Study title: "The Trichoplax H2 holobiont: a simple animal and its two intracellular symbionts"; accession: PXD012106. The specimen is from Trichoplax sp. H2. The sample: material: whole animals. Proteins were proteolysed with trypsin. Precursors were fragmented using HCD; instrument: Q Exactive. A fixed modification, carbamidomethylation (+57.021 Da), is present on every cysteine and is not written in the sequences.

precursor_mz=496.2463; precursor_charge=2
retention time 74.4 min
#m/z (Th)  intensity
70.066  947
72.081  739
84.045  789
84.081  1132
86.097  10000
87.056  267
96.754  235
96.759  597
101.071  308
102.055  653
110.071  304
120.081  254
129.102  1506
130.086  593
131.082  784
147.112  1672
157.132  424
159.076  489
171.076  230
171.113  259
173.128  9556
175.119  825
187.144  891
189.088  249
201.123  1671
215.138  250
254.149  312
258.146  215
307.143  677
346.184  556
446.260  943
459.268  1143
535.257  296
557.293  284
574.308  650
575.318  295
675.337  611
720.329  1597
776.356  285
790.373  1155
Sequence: ASLGQDLCK 0.99
PTMs: only the fixed ones; Monoisotopic mass: 990.4804 Da; Explained intensity: 46%; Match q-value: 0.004; From protein: 6-phosphogluconolactonase (TRIADDRAFT_23609, B3RVC2); Residues: 11-19; Residues the ladder does not order: A1-S2, G4-Q5, D6-L7
Fragment ions: 84.045 -> immonium Q-NH3, 84.081 -> immonium K-NH3, 86.097 -> immonium L/I, 101.071 -> immonium Q, 129.102 -> y1-H2O, 130.086 -> y1-NH3, 131.082 -> a2, 147.112 -> y1, 159.076 -> b2, 254.149 -> b3-H2O, 258.146 -> int(SLG), 307.143 -> y2, 535.257 -> y4, 720.329 -> y6